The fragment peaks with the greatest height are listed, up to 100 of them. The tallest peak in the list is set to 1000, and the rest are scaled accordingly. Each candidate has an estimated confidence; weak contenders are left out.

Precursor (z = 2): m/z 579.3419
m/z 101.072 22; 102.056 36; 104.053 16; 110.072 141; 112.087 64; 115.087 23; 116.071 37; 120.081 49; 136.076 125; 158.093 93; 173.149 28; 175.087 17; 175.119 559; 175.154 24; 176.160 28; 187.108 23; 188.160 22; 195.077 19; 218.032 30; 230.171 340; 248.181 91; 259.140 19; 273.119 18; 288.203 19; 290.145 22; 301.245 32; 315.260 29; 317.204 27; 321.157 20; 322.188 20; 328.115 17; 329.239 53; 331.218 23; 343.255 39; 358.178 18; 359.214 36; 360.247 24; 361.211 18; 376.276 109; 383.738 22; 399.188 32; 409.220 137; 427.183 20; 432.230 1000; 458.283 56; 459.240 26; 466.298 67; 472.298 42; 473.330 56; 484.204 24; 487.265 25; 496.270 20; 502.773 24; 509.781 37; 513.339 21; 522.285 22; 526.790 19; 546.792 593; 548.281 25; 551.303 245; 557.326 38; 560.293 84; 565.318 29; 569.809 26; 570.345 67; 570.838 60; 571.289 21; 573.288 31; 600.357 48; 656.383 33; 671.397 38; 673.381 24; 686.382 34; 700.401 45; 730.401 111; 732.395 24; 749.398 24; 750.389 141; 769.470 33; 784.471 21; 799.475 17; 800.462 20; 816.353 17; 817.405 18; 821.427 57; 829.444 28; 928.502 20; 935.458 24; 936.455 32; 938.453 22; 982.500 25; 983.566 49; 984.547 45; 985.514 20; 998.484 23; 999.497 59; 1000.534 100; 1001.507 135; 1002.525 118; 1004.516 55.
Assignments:
175.119,y1
230.171,cleaved tag
158.093,y1-NH3
112.087,imm R-NH3
458.283,b2
329.239,b1
983.566,b7
700.401,y6
102.056,imm E
769.470,b5
656.383,b4
301.245,a1
829.444,y7
290.145,y2
273.119,y2-NH3
Match: [TMT6plex]-VEPTIVDR
How sure: 98%
Not ruled out: n/a
PTMs: a TMT 6/10/11-plex tag on the N-terminus
Chemical formula: C48[13C]4H89N12[15N]O16
Calculated monoisotopic mass: 1156.6655 Da
Bonds covered: 6 of 7
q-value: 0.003
Source protein: Zinc finger protein 609 (Zfp609, D4ACN4)
Protein positions: 480-487
Observed mass: 1156.669 Da
Residues whose order the peaks leave open: P3-T4

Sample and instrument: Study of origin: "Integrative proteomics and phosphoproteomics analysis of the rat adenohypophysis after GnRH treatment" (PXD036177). Sample source (organism): Rattus norvegicus. Sample conditions: material: adenohypophysis; multiplexed conditions: negative control and GnRH (gonadorelin) treated. Proteins were digested with trypsin. Acquired on Q Exactive HF with HCD.